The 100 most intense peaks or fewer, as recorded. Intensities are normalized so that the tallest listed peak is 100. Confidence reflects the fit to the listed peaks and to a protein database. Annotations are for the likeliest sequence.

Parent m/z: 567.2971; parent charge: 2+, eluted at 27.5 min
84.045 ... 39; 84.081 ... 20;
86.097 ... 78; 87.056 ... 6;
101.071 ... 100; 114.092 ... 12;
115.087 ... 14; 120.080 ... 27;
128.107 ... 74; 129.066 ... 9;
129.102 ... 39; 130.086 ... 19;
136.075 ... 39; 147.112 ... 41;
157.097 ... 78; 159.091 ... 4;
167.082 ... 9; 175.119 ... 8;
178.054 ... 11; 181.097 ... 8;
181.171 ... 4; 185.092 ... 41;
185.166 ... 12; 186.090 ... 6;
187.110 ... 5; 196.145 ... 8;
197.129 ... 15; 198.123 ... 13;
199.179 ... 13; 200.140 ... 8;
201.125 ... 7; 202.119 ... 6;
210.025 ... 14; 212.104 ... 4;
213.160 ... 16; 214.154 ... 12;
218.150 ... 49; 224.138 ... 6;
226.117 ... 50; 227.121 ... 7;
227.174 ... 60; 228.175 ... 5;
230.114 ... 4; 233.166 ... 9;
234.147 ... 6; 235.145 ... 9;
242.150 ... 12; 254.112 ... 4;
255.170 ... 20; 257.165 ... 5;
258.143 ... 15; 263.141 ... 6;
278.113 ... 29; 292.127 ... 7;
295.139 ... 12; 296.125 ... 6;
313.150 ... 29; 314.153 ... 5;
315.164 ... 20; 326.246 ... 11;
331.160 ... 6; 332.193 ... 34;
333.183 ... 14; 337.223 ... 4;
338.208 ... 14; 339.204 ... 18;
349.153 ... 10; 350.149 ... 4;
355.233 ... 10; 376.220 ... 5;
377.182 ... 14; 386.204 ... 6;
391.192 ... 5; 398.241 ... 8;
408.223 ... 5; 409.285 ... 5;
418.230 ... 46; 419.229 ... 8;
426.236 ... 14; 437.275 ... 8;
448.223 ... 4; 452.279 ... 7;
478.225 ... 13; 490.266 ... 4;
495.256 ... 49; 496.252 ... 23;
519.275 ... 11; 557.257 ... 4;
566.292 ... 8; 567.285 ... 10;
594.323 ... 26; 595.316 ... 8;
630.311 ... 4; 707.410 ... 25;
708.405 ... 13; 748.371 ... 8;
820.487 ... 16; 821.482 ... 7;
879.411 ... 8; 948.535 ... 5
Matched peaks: immonium Q 101.071, immonium L/I 86.097, a1 128.107, a2 227.174, y4 418.230, y1 147.112, y1-H2O 129.102, immonium Q-NH3 84.045, immonium K-NH3 84.081, y6-H2O++ 315.164, b2 255.170, y1-NH3 130.086, y5 519.275, y7 748.371, y4 isotope 419.229, y8 879.411, y2 234.147, b3 386.204, int TQT 331.160, a2 isotope 228.175, y6-NH3 630.311
Hits: {"(+42.01)-IVMTQTPSSK": "almost certain, 99%"}
Molecular formula: C48H84N12O17S; Order taken from the database: I1-V2, T4-Q5, P7-S8
Likely co-fragmented peptide: SPQLLVYNAK/2 at m/z 566.82, with b2 185.092, y2 218.150, b3 313.150, y3 332.193, b4 426.236, y4 495.256, y5 594.323, y6 707.410, y7 820.487

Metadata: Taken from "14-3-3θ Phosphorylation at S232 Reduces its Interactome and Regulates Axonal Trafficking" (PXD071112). Taxon: Mus musculus. Conditions of this sample: material: cerebral cortex; genotype: 14-3-3θ S232A knock-in; sex: male; time: 3 months of age; extract: anti-14-3-3θ immunoprecipitation. Enzyme: trypsin. MS/MS on LTQ Orbitrap Velos, fragmentation by HCD.